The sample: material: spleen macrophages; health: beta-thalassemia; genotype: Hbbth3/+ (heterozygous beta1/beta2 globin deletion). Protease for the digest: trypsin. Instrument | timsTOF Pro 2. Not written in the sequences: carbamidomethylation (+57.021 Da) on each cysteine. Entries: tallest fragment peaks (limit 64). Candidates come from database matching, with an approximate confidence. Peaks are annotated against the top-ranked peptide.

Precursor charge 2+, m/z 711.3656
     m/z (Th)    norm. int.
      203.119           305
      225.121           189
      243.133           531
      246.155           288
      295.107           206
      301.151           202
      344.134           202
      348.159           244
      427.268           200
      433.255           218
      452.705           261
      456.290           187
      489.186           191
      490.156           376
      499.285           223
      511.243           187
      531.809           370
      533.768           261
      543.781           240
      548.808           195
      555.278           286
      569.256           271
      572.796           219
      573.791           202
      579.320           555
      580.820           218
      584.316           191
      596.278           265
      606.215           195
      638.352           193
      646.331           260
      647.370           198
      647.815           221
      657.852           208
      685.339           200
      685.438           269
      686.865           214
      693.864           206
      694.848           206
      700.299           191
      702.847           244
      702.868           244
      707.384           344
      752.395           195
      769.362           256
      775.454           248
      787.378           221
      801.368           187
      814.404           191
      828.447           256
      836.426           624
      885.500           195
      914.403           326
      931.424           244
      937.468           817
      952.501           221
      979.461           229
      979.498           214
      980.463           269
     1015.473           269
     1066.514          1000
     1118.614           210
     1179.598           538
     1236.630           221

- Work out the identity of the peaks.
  {"246.155": "y2 +AR", "579.320": "y5 +AYV", "707.384": "y6 +Q", "836.426": "y7 +E", "937.468": "y8 +T", "1066.514": "y9 +E", "533.768": "y9^2", "1179.598": "y10 +L", "243.133": "b2 +EL", "225.121": "b2-H2O", "702.847": "precursor-NH3^2"}

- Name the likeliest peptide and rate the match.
  1. ELLETEQAYVAR [0.99]

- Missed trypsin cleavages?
  Missed sites: 0.